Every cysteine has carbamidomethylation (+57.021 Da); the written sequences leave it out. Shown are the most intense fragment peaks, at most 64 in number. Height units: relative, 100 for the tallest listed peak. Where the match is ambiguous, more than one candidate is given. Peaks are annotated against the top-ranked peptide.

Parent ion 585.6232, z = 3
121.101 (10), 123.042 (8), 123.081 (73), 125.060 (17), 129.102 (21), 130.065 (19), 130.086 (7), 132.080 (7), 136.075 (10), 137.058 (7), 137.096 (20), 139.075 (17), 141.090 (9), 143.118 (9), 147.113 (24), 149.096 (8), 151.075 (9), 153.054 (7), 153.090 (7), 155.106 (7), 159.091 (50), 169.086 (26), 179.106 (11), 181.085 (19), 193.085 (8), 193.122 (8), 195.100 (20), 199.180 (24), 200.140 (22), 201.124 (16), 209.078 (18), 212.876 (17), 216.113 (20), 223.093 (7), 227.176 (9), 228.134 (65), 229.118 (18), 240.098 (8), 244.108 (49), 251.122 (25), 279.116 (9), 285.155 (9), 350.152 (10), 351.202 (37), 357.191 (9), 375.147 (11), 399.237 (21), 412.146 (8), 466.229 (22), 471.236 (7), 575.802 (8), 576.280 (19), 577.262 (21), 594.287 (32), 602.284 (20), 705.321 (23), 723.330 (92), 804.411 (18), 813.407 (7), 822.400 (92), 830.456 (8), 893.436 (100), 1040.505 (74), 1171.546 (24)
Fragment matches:
147.113: y(1)
351.202: y(3)
466.229: y(4)
594.287: y(5)
723.330: y(6)
822.400: y(7)
893.436: y(8)
1040.505: y(9)
1171.546: y(10)
228.134: b(3)
129.102: y(1)-H2O
130.086: y(1)-NH3
576.280: y(5)-H2O
577.262: y(5)-NH3
705.321: y(6)-H2O
200.140: a(3)
199.180: int. II-CO
201.124: int. VE-CO
216.113: int. GW-CO
227.176: int. II
229.118: int. VE
244.108: int. GW
251.122: int. MF-CO
279.116: int. MF
350.152: int. MFA
357.191: int. IGW
375.147: int. GWM
159.091: Imm-W
Ranking: {"GGIIGWMFAVEQDGFK": "very high, 99%"}
Calculated monoisotopic mass: 1753.8498 Da
Precursor mass error: -1.1 ppm
Bonds covered: 10 of 15
Protein: Nidogen-1 (NID1, P14543)
Location: 491-506
Precursor neutral mass: 1753.848 Da

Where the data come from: Sample species: Homo sapiens. Recorded for this sample: material: lung tissue; clinical group: lung adenocarcinoma tumor; method: nanoLC-MS/MS, Q Exactive Plus, data-dependent, label-free. Fragmentation mode: HCD.